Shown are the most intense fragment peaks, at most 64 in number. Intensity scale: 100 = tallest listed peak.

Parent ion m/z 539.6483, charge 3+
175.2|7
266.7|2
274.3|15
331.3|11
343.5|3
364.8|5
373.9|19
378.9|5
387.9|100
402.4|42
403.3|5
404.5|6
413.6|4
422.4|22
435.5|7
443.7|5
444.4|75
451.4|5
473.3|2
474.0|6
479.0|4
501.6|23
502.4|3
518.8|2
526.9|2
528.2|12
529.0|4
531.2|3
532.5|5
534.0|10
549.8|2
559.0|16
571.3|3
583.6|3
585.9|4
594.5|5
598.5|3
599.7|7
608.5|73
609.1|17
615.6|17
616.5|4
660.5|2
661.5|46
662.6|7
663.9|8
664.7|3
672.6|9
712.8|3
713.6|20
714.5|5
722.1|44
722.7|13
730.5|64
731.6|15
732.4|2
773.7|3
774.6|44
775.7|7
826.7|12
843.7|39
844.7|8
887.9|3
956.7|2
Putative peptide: [TMTpro]-VQEILDNVQVR
Estimated confidence: 0.99
Elemental formula: C64[13C]7H122N18[15N]2O22 | Calculated mass: 1615.9218 Da | Mass error: +0.8 ppm | Bonds covered: 10 of 10 | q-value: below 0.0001 | Observed mass: 1615.923 Da | Order not shown by the fragments: none
Labelled peaks: y1 at 175.2; y2 at 274.3; b3^2+ at 331.3; b4^2+ at 387.9; y3 at 402.4; y3 isotope at 403.3; b1 at 404.5; y7^2+ at 422.4; b5^2+ at 444.4; y8^2+ at 479.0; y4 at 501.6; y4 isotope at 502.4; b2 at 532.5; p-H2O^3+ at 534.0; b7^2+ at 559.0; b8^2+ at 608.5; y5 at 615.6; y5 isotope at 616.5; b3 at 661.5; b3 isotope at 662.6; b9^2+ at 672.6; b10^2+ at 722.1; y6 at 730.5; y6 isotope at 731.6; b4 at 774.6; b4 isotope at 775.7; y7 at 843.7; y7 isotope at 844.7; y8 at 956.7

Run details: The sample under study is from Homo sapiens. Recorded for this sample: strain: Ramos; material: cells. Protease used: trypsin. The experiment used CID for fragmentation. Fragment m/z values are accurate only to about 0.5.